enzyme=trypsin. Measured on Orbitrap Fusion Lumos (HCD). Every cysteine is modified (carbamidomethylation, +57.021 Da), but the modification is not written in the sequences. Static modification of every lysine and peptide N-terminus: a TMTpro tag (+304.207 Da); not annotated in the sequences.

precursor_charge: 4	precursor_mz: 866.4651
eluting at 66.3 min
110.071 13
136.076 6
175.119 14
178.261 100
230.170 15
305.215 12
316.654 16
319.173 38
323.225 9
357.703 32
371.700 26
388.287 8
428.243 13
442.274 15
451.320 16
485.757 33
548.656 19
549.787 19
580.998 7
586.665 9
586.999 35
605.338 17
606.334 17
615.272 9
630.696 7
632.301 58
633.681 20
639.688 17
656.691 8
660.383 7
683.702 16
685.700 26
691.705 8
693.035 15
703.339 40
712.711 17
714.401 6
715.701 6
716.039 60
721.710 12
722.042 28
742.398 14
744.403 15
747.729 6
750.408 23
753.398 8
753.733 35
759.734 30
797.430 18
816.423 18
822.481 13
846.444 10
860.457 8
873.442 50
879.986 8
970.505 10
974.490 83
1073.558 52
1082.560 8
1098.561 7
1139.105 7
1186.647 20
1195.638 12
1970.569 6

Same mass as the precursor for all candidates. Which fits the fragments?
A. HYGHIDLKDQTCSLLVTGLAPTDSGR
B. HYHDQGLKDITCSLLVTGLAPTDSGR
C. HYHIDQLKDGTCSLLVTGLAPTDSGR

C fits best. The b and y ions that match come to 20 for A, 22 for B and 32 for C.

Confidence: very strong, 99%
Assigned peaks: y1+ = 175.119; y3+ = 319.173; y6+ = 632.301; y6++ = 316.654; y7+ = 703.339; y8+ = 816.423; y9+ = 873.442; y10+ = 974.490; y11+ = 1073.558; y12+ = 1186.647; b1+ = 442.274; b2+ = 605.338; b3+ = 742.398; b3++ = 371.700; b4++ = 428.243; b5+ = 970.505; b5++ = 485.757; b6+ = 1098.561; b6++ = 549.787; b7++ = 606.334; b8++ = 822.481; b8+++ = 548.656; b9++ = 879.986; b9+++ = 586.999; b11+++ = 639.688; b12+++ = 693.035; b13++ = 1082.560; b13+++ = 722.042; b14++ = 1139.105; b14+++ = 759.734; b15++ = 1195.638; b15+++ = 797.430; y6-NH3+ = 615.272; a3+ = 714.401; immonium H = 110.071; immonium Y = 136.076; cleaved tag = 305.215